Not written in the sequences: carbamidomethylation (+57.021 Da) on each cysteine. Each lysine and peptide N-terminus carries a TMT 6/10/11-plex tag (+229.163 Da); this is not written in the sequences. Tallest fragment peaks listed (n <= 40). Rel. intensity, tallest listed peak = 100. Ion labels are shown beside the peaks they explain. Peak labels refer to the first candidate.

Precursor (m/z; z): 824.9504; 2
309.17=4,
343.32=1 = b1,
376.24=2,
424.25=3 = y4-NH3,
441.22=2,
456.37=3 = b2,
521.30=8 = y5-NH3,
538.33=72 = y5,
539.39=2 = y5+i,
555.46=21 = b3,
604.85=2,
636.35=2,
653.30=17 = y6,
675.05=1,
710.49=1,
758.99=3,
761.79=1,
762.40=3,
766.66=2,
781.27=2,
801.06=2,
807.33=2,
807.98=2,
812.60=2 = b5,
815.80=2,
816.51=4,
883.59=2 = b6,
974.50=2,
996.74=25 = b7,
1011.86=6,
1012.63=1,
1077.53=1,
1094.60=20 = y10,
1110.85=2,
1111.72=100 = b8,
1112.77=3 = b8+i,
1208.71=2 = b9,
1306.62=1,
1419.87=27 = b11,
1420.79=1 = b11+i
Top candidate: LLVPCALDPPNPN
P(correct): 0.99
Formula: C71[13C]4H122N17[15N]O21S | Monoisotopic mass: 1647.8857 Da | Matched intensity: 86% | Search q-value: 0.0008 | Protein match: SUMO-activating enzyme subunit 2 (UBA2, Q9UBT2) | Protein positions: 428-440 | Taxon: Homo sapiens | Measured neutral mass: 1647.886 Da | Stretches of unproven order: P4-C5, P10-N11, P12-N13

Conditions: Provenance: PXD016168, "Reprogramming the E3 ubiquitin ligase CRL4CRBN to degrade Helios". Sample from Homo sapiens. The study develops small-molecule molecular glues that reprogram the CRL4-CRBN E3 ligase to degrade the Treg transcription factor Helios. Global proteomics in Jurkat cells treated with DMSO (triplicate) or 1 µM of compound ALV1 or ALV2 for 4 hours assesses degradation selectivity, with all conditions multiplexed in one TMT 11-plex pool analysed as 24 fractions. The peptides come from proteins digested with trypsin. Acquisition: CID on Orbitrap Fusion Lumos. Fragments were measured at unit resolution, so match them within 0.5 m/z.